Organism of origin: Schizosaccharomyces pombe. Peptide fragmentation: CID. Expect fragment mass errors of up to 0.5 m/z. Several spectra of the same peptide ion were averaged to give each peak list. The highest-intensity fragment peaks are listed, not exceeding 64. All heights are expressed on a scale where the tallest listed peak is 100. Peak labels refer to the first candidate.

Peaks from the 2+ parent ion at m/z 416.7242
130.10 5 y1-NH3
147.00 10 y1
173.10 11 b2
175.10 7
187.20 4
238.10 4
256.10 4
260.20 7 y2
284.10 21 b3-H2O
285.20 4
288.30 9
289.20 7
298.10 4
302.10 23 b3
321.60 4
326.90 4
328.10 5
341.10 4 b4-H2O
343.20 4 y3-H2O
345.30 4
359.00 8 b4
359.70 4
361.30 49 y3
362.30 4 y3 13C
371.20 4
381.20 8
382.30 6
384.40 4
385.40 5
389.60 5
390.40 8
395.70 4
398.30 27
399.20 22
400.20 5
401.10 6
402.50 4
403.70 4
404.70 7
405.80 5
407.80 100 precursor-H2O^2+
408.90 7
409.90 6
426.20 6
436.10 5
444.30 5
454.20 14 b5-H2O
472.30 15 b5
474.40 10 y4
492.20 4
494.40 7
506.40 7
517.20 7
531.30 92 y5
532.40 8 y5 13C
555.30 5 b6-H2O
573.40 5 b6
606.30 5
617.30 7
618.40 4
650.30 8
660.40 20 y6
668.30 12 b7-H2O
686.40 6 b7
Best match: DGEGITIK
Confidence: 0.99
Modified residues: none
Theoretical neutral mass: 831.4338 Da
Bonds covered: 6 of 7